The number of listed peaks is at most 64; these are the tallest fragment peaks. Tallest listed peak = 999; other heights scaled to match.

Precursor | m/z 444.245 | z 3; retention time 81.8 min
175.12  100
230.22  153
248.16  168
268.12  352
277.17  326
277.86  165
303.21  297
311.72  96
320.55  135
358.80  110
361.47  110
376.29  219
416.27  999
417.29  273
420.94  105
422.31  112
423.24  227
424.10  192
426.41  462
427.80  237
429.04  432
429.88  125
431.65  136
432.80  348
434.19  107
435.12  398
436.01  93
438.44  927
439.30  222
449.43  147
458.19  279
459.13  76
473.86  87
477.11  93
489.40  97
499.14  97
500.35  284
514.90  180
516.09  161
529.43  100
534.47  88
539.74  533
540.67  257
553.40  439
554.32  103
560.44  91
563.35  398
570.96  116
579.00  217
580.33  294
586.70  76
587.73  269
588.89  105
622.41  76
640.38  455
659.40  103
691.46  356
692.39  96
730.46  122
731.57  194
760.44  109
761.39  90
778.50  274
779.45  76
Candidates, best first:
1. [+229.1629]-WFQSHLQR: 99%
Modifications: a TMT 6/10/11-plex tag on the N-terminus | Matched intensity: 41% | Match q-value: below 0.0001 | Species: Homo sapiens
Peak identities:
m/z 175.12: y1
m/z 277.17: y4^2+
m/z 303.21: y2
m/z 416.27: y3 or b1
m/z 438.44: precursor-H2O^3+
m/z 449.43: b5-H2O^2+ or y7-H2O^2+
m/z 458.19: y7^2+ or b5^2+
m/z 514.90: b6^2+
m/z 553.40: y4
m/z 554.32: y4 13C
m/z 563.35: b2
m/z 579.00: b7^2+
m/z 622.41: y5-H2O
m/z 640.38: y5
m/z 691.46: b3
m/z 692.39: b3 13C
m/z 760.44: b4-H2O
m/z 778.50: b4
m/z 779.45: b4 13C

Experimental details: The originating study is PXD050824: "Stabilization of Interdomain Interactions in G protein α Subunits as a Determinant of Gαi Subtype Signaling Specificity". This sample is of Homo sapiens origin. Digestion: trypsin. Spectra were acquired by CID fragmentation; the instrument was Orbitrap Fusion. Low-resolution MS/MS; allow 0.5 m/z on fragment masses.